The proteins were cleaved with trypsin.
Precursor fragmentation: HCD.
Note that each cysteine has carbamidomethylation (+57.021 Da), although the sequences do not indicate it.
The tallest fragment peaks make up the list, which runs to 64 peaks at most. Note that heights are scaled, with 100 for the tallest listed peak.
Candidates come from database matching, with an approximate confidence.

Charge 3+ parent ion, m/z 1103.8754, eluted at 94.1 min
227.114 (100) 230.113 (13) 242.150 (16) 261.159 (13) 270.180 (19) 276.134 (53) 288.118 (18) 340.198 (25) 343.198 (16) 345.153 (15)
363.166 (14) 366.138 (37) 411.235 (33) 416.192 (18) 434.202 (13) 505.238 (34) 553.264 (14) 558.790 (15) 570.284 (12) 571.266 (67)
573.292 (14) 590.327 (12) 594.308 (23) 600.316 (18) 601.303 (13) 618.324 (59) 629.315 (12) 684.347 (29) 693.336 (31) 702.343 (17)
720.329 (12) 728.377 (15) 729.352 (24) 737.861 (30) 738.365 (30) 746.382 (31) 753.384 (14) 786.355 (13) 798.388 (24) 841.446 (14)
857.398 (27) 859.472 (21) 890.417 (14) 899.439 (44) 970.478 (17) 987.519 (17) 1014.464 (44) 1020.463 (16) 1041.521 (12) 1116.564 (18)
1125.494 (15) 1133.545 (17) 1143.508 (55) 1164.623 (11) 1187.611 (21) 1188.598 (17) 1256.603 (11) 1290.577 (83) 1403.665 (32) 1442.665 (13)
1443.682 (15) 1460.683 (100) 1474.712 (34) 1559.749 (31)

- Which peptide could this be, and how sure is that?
  - FQSAAIGALQEASEAYLVGLFEDTNLCAIHA (firm, 99%)

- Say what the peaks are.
  y2 at 227.114 | y13 at 1460.683 | y11 at 1290.577 | y5 at 571.266 | b6 at 618.324 | y10 at 1143.508 | b2 at 276.134 | y8 at 899.439 | y9 at 1014.464 | b5 at 505.238 | b15 at 1474.712 | y4 at 411.235 | b14 at 1403.665 | y12-H2O²⁺ at 693.336 | b8 at 746.382 | y14 at 1559.749 | y6 at 684.347 | y3 at 340.198 | b8-NH3 at 729.352 | y7 at 798.388 | b12 at 1187.611 | b9 at 859.472 | int. LVG at 270.180 | b6-H2O at 600.316 | b4-H2O at 416.192 | b11 at 1116.564 | int. EAS at 288.118 | b10 at 987.519 | int. LQ at 242.150 | int. SAAI at 343.198 | b8-H2O at 728.377 | y10-H2O at 1125.494 | b3-H2O at 345.153 | b3 at 363.166 | int. SAA at 230.113 | b6-NH3 at 601.303 | b4 at 434.202 | y13-H2O at 1442.665 | int. LF at 261.159 | a6 at 590.327

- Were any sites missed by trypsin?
  No.

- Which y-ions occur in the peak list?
  y2, y3, y4, y5, y6, y7, y8, y9, y10, y11, y13 and y14.

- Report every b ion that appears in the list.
  b2, b3, b4, b5, b6, b8, b9, b10, b11, b12, b14 and b15.

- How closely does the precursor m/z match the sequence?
  Expected m/z 1103.8747; deviation +0.6 ppm.